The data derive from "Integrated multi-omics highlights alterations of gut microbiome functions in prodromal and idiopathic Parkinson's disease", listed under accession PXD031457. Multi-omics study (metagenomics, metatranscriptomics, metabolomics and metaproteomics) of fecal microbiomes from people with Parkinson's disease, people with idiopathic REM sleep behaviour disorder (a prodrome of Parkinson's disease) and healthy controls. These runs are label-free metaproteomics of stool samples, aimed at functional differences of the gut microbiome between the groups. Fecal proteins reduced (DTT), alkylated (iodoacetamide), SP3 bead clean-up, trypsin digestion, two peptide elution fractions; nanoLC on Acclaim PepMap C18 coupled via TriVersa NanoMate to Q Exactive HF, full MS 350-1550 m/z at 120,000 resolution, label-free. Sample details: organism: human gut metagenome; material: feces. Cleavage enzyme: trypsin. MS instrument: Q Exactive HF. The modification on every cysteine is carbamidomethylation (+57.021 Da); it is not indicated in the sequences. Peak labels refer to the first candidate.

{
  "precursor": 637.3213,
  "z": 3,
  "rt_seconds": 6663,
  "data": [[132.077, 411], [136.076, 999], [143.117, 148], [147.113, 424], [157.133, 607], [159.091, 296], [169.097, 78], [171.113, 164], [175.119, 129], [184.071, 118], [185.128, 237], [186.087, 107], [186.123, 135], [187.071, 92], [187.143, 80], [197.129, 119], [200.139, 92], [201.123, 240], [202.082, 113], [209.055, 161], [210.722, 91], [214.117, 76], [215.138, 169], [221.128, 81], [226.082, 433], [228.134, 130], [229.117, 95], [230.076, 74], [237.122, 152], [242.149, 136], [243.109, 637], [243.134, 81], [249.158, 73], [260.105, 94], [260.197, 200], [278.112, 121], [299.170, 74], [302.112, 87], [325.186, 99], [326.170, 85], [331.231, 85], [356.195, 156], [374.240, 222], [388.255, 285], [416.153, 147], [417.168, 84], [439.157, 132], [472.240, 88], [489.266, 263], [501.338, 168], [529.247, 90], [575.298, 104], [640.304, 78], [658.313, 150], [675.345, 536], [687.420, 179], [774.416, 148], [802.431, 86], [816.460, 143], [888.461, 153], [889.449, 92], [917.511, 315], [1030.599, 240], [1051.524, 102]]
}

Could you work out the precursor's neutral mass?
Neutral mass = 3 × (m/z − 1.00728) = 1908.942 Da.

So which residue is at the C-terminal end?
K (lysine).

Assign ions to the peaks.
136.076 -> immonium Y; 147.113 -> y1; 157.133 -> a2; 159.091 -> immonium W; 185.128 -> b2; 260.197 -> y2; 299.170 -> b3; 374.240 -> y3; 416.153 -> internal-WDN; 472.240 -> y4-NH3; 489.266 -> y4; 658.313 -> y5-NH3; 675.345 -> y5; 774.416 -> y6; 888.461 -> y7; 1051.524 -> y8

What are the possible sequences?
#1 ALNSMQLTYNVWDNLK (confidence 99%)

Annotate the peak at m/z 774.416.
Assignment for m/z 774.416: y6, i.e. the last 6 residues (VWDNLK), charge 1+.

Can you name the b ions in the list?
b2 and b3.

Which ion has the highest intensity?
The ion immonium Y gives the peak at m/z 136.076; it corresponds to the immonium ion of tyrosine.